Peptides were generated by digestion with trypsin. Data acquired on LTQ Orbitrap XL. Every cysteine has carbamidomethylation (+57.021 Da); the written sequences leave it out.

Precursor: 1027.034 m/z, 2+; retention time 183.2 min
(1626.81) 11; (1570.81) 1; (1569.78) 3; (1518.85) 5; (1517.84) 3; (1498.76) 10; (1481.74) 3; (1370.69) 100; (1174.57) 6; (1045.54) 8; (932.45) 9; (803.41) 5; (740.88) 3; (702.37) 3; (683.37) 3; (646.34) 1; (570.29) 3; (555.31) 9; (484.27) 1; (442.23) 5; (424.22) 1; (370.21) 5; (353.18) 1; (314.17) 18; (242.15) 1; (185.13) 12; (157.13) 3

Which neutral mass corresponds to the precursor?
Neutral mass = 2 × (m/z − 1.00728) = 2052.053 Da.

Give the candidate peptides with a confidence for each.
ALELGAQPVEIETGPMELR, 99%

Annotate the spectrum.
1370.69,y12+
314.17,b3+
185.13,b2+
1626.81,y15+
1498.76,y13+
932.45,y8+
555.31,b6+
1045.54,y9+
1174.57,y10+
370.21,int LGAQ
803.41,y7+
683.37,b7+
1481.74,y13-NH3+
1569.78,y14+
157.13,a2+
740.88,y13-H2O++
702.37,y6+
242.15,int LGA
484.27,b5+

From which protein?
4-hydroxyphenylpyruvate dioxygenase (hpd, Q88HC7), residues 95 to 113.

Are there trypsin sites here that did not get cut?
No, none.

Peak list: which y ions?
y6, y7, y8, y9, y10, y12, y13, y14 and y15.